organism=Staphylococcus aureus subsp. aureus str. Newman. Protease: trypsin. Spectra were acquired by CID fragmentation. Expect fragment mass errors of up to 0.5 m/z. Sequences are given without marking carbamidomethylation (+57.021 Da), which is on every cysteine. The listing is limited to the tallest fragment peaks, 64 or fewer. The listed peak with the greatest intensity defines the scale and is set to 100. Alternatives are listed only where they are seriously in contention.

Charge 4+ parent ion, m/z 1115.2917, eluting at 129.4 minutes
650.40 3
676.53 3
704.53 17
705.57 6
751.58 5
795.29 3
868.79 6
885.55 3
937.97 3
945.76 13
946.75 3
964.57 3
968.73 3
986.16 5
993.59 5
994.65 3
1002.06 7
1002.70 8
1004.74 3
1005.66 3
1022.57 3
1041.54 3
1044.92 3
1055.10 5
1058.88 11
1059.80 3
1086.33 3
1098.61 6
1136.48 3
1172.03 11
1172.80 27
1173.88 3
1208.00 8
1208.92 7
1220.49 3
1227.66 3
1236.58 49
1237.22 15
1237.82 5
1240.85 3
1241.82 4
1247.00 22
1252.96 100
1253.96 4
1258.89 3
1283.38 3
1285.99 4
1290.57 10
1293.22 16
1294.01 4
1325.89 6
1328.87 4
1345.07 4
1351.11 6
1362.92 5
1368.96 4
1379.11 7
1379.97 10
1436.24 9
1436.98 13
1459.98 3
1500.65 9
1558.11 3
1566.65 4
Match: GKEIYIPLNNDAMENGDLGAINLLTNSDVDQYTDTPSYKR
P(correct): 0.90
Also possible: none close
Modified residues: none
Chemical formula: C192H301N51O69S
Theoretical neutral mass: 4457.1333 Da
Error: +1.0 ppm
Intensity explained: 26%
Cleavages seen: 8 of 39
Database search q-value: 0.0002
Taxon: Staphylococcus aureus
Observed mass: 4457.138 Da
Marked peaks:
650.40	y5
751.58	y6
945.76	y16++
1208.00	y21++
1236.58	y22++
1500.65	y27++
704.53	b6
1328.87	b12
1058.88	b20++ or y18++
1172.03	y20++ or b22++
705.57	b6 13C